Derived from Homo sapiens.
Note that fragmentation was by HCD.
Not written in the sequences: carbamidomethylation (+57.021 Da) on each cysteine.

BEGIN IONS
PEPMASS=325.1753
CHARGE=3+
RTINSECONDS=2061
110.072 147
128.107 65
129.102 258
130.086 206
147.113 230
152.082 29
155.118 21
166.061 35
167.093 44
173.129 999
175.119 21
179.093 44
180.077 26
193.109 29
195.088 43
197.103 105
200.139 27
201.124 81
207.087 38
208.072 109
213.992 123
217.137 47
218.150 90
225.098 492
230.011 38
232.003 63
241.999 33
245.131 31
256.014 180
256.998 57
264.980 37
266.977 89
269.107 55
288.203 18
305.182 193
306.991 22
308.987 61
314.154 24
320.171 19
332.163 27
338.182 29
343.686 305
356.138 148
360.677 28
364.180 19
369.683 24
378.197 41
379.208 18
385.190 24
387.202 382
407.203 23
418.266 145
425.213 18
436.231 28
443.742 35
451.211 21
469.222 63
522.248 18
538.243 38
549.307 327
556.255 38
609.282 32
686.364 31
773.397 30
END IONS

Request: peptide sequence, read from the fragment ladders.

At charge 3+, a precursor m/z of 325.1753 gives a neutral mass of 972.504 Da.

y series read C-terminus first; origin at water plus a proton (19.018):
y1 147.113: +128.095 = K
y2 218.150: +71.037 = A
y3 305.182: +87.032 = S
y4 418.266: +113.084 = L/I
y5 549.307: +131.041 = M
y6 686.364: +137.057 = H
y7 773.397: +87.033 = S
Difference between MH+ and the last y ion: 200.11 = tentatively L/I + S, or T + V, order unknown

In the b series, reading runs from the N-terminus and begins at a proton (1.007):
b2 201.124: +200.117 = tentatively L/I + S, or T + V, order unknown
b4 425.213: +224.089 = tentatively H + S, order unknown
b5 556.255: +131.042 = M

So far the sequence reads [200.117]SHMLSAK, with masses in place of the unread parts. I and L are not distinguished.

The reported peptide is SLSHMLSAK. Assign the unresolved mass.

SL accounts for the 200.117 gap (calc. 200.116).
Its calculated mass is 972.506 Da, and the precursor gives 972.504.

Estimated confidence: very strong
Matched peaks: 110.072 Imm-H; 129.102 y1-H2O; 130.086 y1-NH3; 147.113 y1; 173.129 a2; 197.103 internal-SH-CO; 200.139 y2-H2O; 201.124 b2; 207.087 internal-SH-H2O; 217.137 internal-ML-CO; 218.150 y2; 225.098 internal-SH; 245.131 internal-ML; 269.107 internal-HM; 305.182 y3; 314.154 internal-MLS-H2O; 320.171 internal-LSH-H2O; 332.163 internal-MLS; 338.182 internal-LSH; 343.686 y6^2+; 356.138 internal-SHM; 369.683 b7-H2O^2+; 378.197 y7-H2O^2+; 387.202 y7^2+; 407.203 b4-H2O; 418.266 y4; 425.213 b4; 443.742 y8^2+; 469.222 internal-LSHM; 538.243 b5-H2O; 549.307 y5; 556.255 b5; 686.364 y6; 773.397 y7